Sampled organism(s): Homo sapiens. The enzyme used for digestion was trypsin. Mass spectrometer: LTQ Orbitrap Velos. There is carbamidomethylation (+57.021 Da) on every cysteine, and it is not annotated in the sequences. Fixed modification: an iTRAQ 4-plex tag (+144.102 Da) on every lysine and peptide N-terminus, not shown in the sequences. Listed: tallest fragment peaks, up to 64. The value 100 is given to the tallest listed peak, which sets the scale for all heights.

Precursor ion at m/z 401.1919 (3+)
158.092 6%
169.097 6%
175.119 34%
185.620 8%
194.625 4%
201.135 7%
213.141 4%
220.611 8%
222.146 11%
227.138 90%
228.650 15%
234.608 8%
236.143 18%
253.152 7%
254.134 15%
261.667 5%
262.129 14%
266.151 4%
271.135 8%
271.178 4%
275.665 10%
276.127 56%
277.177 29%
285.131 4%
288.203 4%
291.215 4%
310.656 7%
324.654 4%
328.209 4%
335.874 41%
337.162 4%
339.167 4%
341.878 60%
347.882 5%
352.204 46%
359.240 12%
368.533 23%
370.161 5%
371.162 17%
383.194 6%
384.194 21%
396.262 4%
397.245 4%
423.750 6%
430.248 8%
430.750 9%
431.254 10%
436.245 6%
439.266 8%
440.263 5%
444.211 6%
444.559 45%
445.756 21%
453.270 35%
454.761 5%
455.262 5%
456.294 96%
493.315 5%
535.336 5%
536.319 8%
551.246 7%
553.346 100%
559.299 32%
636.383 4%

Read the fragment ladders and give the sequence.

The uncharged mass of the precursor at m/z 401.1919 (3+) is 1200.554 Da.

y series, reading in from the C-terminus, initial value water plus a proton (19.018):
y1 175.119: +156.101 = R
y2 288.203: +113.084 = L/I
y3 359.240: +71.037 = A
y4 456.294: +97.054 = P
y5 553.346: +97.052 = P
MH+ - last y ion: 648.22 = a stretch that the mass alone does not identify

That gives <gap 648.22>PPALR; these steps do not settle the rest. Mass does not tell L from I, so L stands for either.

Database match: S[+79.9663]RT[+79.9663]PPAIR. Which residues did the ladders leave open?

648.22 = [+144.1021]-S[+79.9663]RT[+79.9663] (calculated 648.216)
Calculated mass 1200.554 Da; observed 1200.554 Da.

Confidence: 99%
Fragment ions: y1-NH3 158.092 | y1 175.119 | b2-H3PO4++ 185.620 | y4++ 228.650 | b2++ 234.608 | internal-PPA 266.151 | y2-NH3 271.178 | b3-H3PO4++ 276.127 | y5++ 277.177 | y2 288.203 | b4-H3PO4++ 324.654 | y3 359.240 | precursor-H3PO4+++ 368.533 | y4-NH3 439.266 | y4 456.294 | y5-NH3 536.319 | b3-H3PO4 551.246 | y5 553.346 | y6-H3PO4 636.383